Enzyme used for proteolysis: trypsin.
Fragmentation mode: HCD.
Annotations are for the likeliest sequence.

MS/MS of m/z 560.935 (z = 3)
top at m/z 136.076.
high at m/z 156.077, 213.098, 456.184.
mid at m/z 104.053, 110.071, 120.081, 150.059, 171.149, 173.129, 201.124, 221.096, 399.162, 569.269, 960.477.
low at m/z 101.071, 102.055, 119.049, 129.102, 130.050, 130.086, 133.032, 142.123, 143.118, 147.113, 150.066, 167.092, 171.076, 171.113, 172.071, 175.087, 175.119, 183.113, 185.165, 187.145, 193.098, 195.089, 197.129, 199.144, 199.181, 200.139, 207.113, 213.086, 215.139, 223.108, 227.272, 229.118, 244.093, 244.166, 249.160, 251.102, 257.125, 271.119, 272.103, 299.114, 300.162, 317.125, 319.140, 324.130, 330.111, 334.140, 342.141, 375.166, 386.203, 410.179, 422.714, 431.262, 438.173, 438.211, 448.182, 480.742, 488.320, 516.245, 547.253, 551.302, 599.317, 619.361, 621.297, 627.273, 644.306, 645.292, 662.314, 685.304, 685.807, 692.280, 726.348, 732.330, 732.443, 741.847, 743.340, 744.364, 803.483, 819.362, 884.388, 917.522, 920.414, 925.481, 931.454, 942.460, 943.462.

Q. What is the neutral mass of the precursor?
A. It comes to 1679.783 Da, via (m/z − 1.00728) × 3.

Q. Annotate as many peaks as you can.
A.
imm E: 102.055
imm H: 110.071
imm F: 120.081
imm Y: 136.076
int(IG-28): 143.118
y1: 156.077
int(IG): 171.113
int(NG): 172.071
int(VT-28): 173.129
int(VT-18): 183.113
a2: 187.145
y2-18: 195.089
b2-18: 197.129
int(VT): 201.124
y2: 213.098
b2: 215.139
int(SY-28): 223.108
int(EV): 229.118
int(GGE): 244.093
int(SY): 251.102
int(NGF): 319.140
y3-18: 324.130
int(GFE): 334.140
y3: 342.141
b4: 386.203
y4: 399.162
y5-18: 438.173
int(NGFE): 448.182
y5: 456.184
b5-17: 516.245
y6: 569.269
b6-18: 644.306
b6-17: 645.292
b6: 662.314
y7: 732.330
b7-17: 744.364
y8: 819.362
y9: 920.414
b9-18: 931.454

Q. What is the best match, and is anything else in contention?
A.
1. LTNGFEVTSYIGGEGH (confidence 0.99)

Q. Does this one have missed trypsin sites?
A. No missed cleavages.

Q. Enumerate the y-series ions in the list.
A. y1, y2, y3, y4, y5, y6, y7, y8 and y9.

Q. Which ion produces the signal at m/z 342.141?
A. The ion y3 gives the peak at m/z 342.141; it corresponds to the last 3 residues (EGH), charge 1+.